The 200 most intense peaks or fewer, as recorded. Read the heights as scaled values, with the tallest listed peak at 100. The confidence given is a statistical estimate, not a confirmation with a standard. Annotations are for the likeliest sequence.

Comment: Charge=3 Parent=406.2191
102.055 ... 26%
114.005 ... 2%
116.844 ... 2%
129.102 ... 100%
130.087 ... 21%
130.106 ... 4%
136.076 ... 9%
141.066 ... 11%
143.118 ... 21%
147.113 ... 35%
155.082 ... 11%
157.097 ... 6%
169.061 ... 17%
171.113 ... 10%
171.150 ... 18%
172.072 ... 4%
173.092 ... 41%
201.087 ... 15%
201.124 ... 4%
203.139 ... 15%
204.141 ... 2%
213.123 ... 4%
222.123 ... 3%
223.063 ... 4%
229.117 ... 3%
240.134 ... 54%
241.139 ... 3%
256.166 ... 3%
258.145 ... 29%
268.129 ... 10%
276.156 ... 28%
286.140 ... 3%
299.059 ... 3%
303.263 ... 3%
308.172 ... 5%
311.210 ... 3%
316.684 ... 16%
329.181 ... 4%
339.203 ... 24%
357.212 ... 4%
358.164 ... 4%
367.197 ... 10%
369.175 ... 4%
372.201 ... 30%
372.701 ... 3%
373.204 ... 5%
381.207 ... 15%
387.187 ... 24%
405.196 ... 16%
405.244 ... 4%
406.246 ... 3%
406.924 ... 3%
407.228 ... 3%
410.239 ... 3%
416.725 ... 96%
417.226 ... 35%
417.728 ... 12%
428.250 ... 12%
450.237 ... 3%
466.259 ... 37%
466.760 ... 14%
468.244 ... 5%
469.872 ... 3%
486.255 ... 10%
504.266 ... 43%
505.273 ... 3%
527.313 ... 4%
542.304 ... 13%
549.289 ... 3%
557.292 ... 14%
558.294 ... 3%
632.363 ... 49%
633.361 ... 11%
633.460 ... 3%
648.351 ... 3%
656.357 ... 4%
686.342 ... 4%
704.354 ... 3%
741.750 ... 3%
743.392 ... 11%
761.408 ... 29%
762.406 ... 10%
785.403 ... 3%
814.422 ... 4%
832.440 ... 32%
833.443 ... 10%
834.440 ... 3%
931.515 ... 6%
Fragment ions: y1 147.113; y2 276.156; y4 504.266; y5 632.363; y5++ 316.684; y6 761.408; y6++ 381.207; y7 832.440; y7++ 416.725; y8 931.515; y8++ 466.259; b3 286.140; y1-H2O 129.102; y1-NH3 130.087; y3-H2O 387.187; y4-H2O 486.255; y5-NH3++ 308.172; y6-H2O 743.392; y6-H2O++ 372.201; y7-H2O 814.422; b2-H2O 169.061; b3-H2O 268.129; b4-H2O 367.197; a1 102.055; a3 258.145; int. VA-CO 143.118; int. GV 157.097; int. VA 171.113; int. AE-CO 173.092; int. AE 201.087; int. VE-CO 201.124; int. VE 229.117; int. GVV 256.166; int. AEK 329.181; int. EKV-H2O 339.203; int. EKV 357.212; int. VAEK 428.250; y1-H2O iso1 130.106; y6-H2O++ iso1 372.701; y7++ iso1 417.226; y7++ iso2 417.728; y8++ iso1 466.760; y4 iso1 505.273; y5 iso1 633.361; y6 iso1 762.406; y7 iso1 833.443; y7 iso2 834.440
Suggested sequence: EGVVAEKVEEK, firm
Molecular formula: C52H89N13O20; Precursor mass error: +0.6 ppm; Share of listed intensity explained: 78%; Bonds covered: 7 of 10; Precursor neutral mass: 1215.635 Da

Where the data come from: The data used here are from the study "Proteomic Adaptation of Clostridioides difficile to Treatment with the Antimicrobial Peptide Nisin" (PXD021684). Species of origin: Clostridioides difficile 630. Experimental condition: strain: 630Δerm; genotype: wild type; material: cells; medium: brain heart infusion; treatment: none (control, before nisin); time: 0 min; extract: membrane fraction; method: Q Exactive, top10 DDA. For digestion, trypsin was used. Which fragmentation method? HCD.